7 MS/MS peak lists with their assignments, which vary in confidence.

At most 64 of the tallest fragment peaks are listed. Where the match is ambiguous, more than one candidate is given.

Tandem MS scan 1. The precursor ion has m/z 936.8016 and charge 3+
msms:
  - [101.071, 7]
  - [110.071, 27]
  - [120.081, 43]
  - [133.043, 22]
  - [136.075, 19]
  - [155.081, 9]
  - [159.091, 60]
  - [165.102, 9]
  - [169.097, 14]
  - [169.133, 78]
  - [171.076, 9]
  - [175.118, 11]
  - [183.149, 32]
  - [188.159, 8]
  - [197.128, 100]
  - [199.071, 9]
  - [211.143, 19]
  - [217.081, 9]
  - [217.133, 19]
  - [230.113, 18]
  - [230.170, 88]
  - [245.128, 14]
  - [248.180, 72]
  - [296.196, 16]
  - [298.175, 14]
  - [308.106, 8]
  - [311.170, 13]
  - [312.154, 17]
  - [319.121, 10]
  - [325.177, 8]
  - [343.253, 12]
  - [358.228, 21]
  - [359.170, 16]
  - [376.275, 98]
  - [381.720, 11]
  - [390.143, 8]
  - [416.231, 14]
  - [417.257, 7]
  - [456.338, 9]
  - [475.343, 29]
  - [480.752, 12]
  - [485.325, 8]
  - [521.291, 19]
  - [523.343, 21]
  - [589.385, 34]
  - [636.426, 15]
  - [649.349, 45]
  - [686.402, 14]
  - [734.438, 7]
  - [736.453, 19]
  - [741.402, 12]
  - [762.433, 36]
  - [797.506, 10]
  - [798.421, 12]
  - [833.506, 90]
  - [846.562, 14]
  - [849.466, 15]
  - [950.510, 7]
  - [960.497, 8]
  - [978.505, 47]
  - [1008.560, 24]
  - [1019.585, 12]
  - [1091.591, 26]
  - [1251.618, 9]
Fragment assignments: immonium Q (101.071), immonium F (120.081), immonium C(cam) (133.043), immonium Y (136.075), immonium W (159.091), SE-H2O internal (199.071), SE internal (217.081), PF-CO internal (217.133), TQ internal (230.113), intact tag (230.170), PF internal (245.128), FC(cam) internal (308.106), b1 (358.228), PFN internal (359.170), y1 (376.275), C(cam)TQ internal (390.143), y5 2+ (417.257), y2 (475.343), b2 (521.291), y3 (589.385), b3 (649.349), a4 (734.438), y4 (736.453), b4 (762.433), y5 (833.506), b5 (849.466), a6 (950.510), b6-H2O (960.497), b6 (978.505), y6 (1019.585), b7 (1091.591), b8 (1251.618)
Putative peptide: (tmt)-QYQISELC(cam)TQFC(cam)WPFNVK(tmt) via the M+2 peak
Conf.: low
Could also be: (tmt)-QYQISELC(cam)TQ(deam)FC(cam)WPFNVK(tmt) via the M+1 peak - low
The 1 Da shift has two readings: isotope or deamidation.
Protein: Protein THEMIS (Themis, Q8BGW0)

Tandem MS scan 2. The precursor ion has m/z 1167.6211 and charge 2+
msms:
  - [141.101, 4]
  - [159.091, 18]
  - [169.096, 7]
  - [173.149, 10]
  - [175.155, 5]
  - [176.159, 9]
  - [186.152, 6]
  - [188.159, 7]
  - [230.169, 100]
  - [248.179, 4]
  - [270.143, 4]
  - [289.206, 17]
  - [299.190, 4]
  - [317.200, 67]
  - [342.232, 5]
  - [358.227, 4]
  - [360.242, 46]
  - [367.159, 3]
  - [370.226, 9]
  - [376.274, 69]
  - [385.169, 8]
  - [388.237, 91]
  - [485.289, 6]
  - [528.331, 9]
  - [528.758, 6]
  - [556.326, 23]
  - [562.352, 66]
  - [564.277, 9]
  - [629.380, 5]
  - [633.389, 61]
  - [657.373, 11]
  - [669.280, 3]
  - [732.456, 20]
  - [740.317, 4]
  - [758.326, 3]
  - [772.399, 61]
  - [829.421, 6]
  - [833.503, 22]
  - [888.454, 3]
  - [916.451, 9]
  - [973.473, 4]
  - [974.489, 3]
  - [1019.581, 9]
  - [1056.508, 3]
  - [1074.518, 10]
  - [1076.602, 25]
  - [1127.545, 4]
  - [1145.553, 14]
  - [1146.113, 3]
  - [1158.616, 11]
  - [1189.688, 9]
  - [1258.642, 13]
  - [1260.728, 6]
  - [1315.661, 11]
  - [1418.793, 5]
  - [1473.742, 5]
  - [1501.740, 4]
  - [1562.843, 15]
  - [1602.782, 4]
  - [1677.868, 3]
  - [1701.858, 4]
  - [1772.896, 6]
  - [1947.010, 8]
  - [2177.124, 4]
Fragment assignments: AP-CO internal (141.101), immonium W (159.091), AP internal (169.096), intact tag (230.169), PAT internal (270.143), a1 (289.206), b1 (317.200), a2 (360.242), b2-H2O (370.226), y1 (376.274), PATD internal (385.169), b2 (388.237), b3 (485.289), a4 (528.331), b4 (556.326), y2 (562.352), a5 (629.380), y3 (633.389), b5 (657.373), y4 (732.456), b6 (772.399), b7 (829.421), y5 (833.503), a8 (888.454), b8 (916.451), b9 (973.473), y6 (1019.581), b10-H2O (1056.508), b10 (1074.518), y7 (1076.602), b11-H2O (1127.545), b11 (1145.553), parent-H2O 2+ (1158.616), y8 (1189.688), b12 (1258.642), y9 (1260.728), b13 (1315.661), y11 (1418.793), a14 (1473.742), b14 (1501.740), y13 (1562.843), b15 (1602.782), y14 (1677.868), b16 (1701.858), b17 (1772.896), y17 (1947.010)
Putative peptide: (tmt)-SAPATDGSGTALGWTVAWK(tmt)
Conf.: high
Bond coverage: 18 of 18; Protein: Streptavidin (P22629); Stretches of unproven order: none

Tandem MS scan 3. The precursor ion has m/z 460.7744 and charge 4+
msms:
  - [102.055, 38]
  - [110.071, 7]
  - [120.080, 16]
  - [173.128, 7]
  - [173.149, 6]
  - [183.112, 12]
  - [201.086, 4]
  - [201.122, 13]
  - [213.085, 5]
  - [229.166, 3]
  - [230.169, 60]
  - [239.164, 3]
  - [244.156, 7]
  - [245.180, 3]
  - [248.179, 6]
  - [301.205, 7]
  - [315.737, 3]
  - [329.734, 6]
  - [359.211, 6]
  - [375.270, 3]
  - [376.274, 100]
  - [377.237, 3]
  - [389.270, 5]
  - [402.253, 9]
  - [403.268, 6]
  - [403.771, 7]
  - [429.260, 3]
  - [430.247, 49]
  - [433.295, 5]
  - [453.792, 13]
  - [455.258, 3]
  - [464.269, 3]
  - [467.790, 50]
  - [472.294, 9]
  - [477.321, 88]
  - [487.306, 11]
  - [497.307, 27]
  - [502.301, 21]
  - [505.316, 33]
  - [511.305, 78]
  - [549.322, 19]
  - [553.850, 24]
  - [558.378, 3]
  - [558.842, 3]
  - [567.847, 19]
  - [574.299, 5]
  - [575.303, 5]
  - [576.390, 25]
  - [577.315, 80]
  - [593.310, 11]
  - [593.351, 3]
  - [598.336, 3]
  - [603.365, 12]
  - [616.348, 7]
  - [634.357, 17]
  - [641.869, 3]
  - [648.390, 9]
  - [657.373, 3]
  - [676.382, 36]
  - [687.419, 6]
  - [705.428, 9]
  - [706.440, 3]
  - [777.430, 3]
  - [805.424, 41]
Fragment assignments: immonium E (102.055), immonium F (120.080), intact tag (230.169), y2-H2O 2+ (244.156), b1 (301.205), b2 2+ (329.734), y1 (376.274), b3 2+ (403.268), b3 2+ M+1 (403.771), b4 2+ (467.790), y2-H2O (487.306), b5-H2O 2+ (502.301), y2 (505.316), b5 2+ (511.305), b6-H2O 2+ (558.842), b6 2+ (567.847), b7 2+ (603.365), y3-H2O (616.348), y3 (634.357)
Putative peptide: (tmt)-AK(tmt)FESLAEEK(tmt) via the M+1 peak
Conf.: high
Bond coverage: 9 of 9; Protein: Hematopoietic lineage cell-specific protein (Hcls1, P49710); Stretches of unproven order: none

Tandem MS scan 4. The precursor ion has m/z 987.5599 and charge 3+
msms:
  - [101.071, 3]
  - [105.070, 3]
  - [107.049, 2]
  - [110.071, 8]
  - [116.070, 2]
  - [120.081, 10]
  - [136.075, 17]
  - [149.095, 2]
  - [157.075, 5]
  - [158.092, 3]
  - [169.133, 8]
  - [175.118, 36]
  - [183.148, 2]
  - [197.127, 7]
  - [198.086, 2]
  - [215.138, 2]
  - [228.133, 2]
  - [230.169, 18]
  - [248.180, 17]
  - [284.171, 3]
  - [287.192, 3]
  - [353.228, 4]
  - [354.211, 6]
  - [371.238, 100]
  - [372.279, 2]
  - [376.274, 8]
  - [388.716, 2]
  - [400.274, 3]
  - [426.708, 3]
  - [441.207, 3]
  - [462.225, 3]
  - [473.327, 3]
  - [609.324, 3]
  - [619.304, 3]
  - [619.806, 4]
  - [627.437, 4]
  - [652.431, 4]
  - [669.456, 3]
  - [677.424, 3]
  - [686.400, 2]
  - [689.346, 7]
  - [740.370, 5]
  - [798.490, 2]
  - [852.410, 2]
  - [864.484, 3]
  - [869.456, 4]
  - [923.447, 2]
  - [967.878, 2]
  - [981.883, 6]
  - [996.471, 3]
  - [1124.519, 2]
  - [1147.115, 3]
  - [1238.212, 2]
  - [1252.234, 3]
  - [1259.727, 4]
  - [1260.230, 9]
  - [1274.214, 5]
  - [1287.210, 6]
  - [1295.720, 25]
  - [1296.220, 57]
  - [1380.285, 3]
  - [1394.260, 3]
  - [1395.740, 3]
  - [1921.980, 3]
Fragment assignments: immonium Q (101.071), immonium F (120.081), y1-NH3 (158.092), PV-CO internal (169.133), y1 (175.118), PV internal (197.127), TL internal (215.138), intact tag (230.169), b1 (287.192), y3-H2O (353.228), y3-NH3 (354.211), y3 (371.238), a2 (372.279), b2 (400.274), b4-NH3 (652.431), b4 (669.456), parent-NH3 3+ (981.883), b22 2+ (1238.212), b23-NH3 2+ (1287.210), b23 2+ (1295.720), b23 2+ M+1 (1296.220)
Putative peptide: (tmt)-GLLRPSTATLLLEAQAATGFLVDPVR with a sodium ion in place of a proton (+21.982 Da) (unlocalised)
Conf.: low

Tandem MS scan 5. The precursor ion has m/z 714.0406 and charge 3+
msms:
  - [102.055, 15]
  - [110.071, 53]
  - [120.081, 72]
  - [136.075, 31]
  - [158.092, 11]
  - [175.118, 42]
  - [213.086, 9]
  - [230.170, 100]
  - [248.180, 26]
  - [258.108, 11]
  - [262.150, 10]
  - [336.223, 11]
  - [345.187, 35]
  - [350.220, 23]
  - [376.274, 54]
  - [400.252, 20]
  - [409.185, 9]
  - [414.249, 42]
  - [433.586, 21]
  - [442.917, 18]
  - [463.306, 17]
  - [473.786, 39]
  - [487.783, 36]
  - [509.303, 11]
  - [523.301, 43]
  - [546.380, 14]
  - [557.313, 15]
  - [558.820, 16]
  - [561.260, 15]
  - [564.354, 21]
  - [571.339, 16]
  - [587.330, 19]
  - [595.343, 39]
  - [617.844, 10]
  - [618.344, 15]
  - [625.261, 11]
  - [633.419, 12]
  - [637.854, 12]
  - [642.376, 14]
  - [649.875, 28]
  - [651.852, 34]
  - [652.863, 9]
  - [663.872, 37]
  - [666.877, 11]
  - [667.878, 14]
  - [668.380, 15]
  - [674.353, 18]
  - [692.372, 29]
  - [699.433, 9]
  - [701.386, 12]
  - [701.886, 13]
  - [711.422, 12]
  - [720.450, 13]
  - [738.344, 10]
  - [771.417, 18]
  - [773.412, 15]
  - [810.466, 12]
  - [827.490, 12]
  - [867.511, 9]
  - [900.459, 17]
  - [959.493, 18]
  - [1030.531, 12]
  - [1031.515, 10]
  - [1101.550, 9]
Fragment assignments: immonium E (102.055), immonium F (120.081), y1-NH3 (158.092), y1 (175.118), intact tag (230.170), AGE internal (258.108), y2 (262.150), y3-CH4SO (345.187), b4 2+ (350.220), y3 (409.185), b5 2+ (414.249), b6 2+ (487.783), b7 2+ (523.301), b8 2+ (558.820), y5-CH4SO (561.260), b9 2+ (587.330), y5 (625.261), b10 2+ (651.852), parent-CH4SO 3+ (692.372), b4 (699.433), b11 2+ (701.386), b11 2+ M+1 (701.886), y6 (738.344), y7-CH4SO (773.412), b5-NH3 (810.466), b5 (827.490), y11-CH4SO (1101.550)
Putative peptide: (tmt)-RLAEQFAAGEVLTDM(ox)SR via the M+1 peak
Conf.: high
Bond coverage: 12 of 16; Protein: Serine/threonine-protein kinase VRK1 (Vrk1, Q80X41); Stretches of unproven order: R1-E4, T13-D14

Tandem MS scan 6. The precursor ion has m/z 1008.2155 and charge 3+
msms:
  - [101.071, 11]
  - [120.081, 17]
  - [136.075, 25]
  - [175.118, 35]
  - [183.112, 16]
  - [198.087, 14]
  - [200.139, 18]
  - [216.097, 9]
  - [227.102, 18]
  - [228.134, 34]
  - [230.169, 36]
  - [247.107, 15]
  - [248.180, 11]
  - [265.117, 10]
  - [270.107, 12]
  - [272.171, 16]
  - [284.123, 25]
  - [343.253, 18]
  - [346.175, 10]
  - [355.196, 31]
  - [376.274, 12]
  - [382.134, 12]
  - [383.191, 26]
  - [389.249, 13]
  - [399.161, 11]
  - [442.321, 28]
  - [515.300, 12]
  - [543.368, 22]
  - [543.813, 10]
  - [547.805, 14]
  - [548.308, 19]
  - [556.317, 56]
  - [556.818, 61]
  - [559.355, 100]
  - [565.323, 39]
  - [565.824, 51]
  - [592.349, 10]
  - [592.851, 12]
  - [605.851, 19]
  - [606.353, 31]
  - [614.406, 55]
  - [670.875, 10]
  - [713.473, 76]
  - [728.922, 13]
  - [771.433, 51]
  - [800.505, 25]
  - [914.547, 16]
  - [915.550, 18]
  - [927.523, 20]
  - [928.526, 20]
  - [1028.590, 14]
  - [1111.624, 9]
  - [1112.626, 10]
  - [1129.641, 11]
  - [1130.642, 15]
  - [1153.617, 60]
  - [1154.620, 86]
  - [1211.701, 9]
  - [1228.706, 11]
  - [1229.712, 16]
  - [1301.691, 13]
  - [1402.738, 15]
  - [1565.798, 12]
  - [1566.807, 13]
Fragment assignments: immonium Q (101.071), immonium F (120.081), immonium Y (136.075), y1 (175.118), NT-H2O internal (198.087), VQ-CO internal (200.139), NT internal (216.097), PE internal (227.102), VQ internal (228.134), intact tag (230.169), YT-H2O internal (247.107), YT internal (265.117), PDG internal (270.107), PEG internal (284.123), b1 (343.253), TFP internal (346.175), PEGV internal (383.191), y3 (389.249), b2 (442.321), b3 (543.368), y5 (559.355), b4 (614.406), b5 (713.473), y7 (771.433), b6 (800.505), b7 (914.547), b7 M+1 (915.550), y9 (927.523), y9 M+1 (928.526), b8 (1028.590), b9-H2O (1111.624), b9-H2O M+1 (1112.626), b9 (1129.641), b9 M+1 (1130.642), y11 (1153.617), y11 M+1 (1154.620), b10 (1228.706), b10 M+1 (1229.712)
Putative peptide: (tmt)-LVTAVSNNTVQVYTFPEGVPDGILTR via the M+3 peak
Conf.: high
Bond coverage: 16 of 25; Protein: WD repeat and HMG-box DNA-binding protein 1 (Wdhd1, P59328); Stretches of unproven order: Q11-F15, P16-E17, G18-V19, P20-D21, G22-I23, L24-T25

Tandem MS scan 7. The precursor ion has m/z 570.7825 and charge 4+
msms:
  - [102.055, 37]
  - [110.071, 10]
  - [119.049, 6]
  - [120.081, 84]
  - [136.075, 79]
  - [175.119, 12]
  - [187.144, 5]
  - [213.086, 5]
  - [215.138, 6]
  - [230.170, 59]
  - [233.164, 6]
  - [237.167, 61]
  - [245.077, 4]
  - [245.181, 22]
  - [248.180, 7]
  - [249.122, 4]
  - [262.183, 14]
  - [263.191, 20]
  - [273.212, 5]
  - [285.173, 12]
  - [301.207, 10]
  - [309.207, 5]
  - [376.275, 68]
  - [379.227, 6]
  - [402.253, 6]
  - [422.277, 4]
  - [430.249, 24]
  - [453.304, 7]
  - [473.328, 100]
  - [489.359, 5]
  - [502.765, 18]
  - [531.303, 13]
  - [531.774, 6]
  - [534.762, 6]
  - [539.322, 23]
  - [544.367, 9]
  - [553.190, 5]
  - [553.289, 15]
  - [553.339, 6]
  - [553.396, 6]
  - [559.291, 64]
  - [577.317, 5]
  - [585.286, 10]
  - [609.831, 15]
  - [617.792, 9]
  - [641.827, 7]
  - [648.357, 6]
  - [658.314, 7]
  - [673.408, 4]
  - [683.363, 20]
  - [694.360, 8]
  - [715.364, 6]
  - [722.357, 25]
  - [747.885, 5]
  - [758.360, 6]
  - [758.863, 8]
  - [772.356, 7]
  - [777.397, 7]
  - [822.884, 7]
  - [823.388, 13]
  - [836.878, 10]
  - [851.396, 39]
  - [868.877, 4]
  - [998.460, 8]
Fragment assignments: immonium E (102.055), immonium F (120.081), immonium Y (136.075), LT-CO internal (187.144), LT internal (215.138), intact tag (230.170), y2 2+ (237.167), a1 (273.212), b1 (301.207), y1 (376.275), a2 (402.253), b2 (430.249), y2 (473.328), y7-CH4SO 2+ (502.765), y7 2+ (534.762), y3 (544.367), y8-CH4SO 2+ (553.289), b3 (559.291), y8 2+ (585.286), y9-CH4SO 2+ (609.831), y9 2+ (641.827), y4 (673.408), y10-CH4SO 2+ (683.363), a4 (694.360), y10 2+ (715.364), b4 (722.357), b5 (851.396), b6 (998.460)
Putative peptide: (tmt)-AEEYEFLTPM(ox)EEAPK(tmt) and a sodium ion in place of a proton (+21.982 Da), position not fixed by the fragments
Conf.: fairly high
Protein: Rho GDP-dissociation inhibitor 1 (Arhgdia, Q99PT1)

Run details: Sample from Mus musculus. Affinity purification of biotin-tagged PI3K p110δ from primary mouse CD4+ T cells, compared with control purifications from BirA-only mice, identifies the p110δ interactome. Purifications from unstimulated and TCR-stimulated cells were compared, and the interactome of naïve CD4+ T cells was compared with that of IL-2-expanded T cell blasts. Three independent experiments were TMT10plex-labelled and pooled. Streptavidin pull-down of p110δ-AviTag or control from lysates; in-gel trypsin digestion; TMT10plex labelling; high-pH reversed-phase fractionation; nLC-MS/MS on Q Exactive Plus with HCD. Sample conditions: material: CD4+ T cell blasts; extract: streptavidin affinity purification; mixed: p110δ-AviTag vs control pull-down, unstimulated vs TCR-stimulated. The proteins had been digested by trypsin. Which instrument and fragmentation? Q Exactive Plus and HCD.